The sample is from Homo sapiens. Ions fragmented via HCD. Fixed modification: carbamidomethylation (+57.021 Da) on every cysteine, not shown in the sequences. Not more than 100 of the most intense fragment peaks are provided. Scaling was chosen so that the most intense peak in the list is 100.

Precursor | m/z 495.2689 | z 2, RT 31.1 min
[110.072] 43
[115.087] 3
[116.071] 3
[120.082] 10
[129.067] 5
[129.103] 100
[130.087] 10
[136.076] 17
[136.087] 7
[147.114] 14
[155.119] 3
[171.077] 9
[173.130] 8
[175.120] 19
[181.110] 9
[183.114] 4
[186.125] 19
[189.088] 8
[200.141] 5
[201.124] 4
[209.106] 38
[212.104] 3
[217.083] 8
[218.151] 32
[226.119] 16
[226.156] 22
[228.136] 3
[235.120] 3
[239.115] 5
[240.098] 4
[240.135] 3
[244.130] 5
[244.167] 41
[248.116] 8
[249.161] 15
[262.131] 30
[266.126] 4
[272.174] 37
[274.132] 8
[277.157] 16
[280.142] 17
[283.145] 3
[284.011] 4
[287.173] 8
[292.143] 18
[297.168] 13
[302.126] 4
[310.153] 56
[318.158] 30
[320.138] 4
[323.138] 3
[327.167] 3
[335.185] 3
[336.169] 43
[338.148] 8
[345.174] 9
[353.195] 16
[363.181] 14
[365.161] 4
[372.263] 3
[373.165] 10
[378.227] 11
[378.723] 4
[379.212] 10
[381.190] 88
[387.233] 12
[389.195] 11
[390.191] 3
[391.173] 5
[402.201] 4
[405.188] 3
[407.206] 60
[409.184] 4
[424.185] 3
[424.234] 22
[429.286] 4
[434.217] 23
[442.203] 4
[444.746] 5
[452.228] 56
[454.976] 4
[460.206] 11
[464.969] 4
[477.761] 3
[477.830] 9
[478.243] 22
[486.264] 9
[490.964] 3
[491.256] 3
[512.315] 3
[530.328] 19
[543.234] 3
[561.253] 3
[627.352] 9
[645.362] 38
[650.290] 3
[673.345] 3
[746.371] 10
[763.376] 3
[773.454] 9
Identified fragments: 147.114 [y1 +K], 244.167 [y2 +P], 372.263 [y3 +K], 429.286 [y4 +G], 530.328 [y5 +T], 645.362 [y6 +D], 773.454 [y7 +K], 387.233 [y7++], 444.746 [y8++ +D], 217.083 [b2 +TD], 345.174 [b3 +K], 460.206 [b4 +D], 561.253 [b5 +T], 746.371 [b7 +GK], 129.103 [y1-H2O], 130.087 [y1-NH3], 226.156 [y2-H2O], 512.315 [y5-H2O], 627.352 [y6-H2O], 378.227 [y7-H2O++], 378.723 [y7-NH3++], 327.167 [b3-H2O], 442.203 [b4-H2O], 189.088 [a2], 486.264 [prec-H2O++]
Proposed sequence: TDKDTGKPK
Reliability: near certain
Chemical formula: C41H72N12O16
Mass error: +4.4 ppm
Cleavages seen: 8 of 8
Source protein: TATA-binding protein-associated factor 2N (TAF15, Q92804)
Precursor neutral mass: 988.523 Da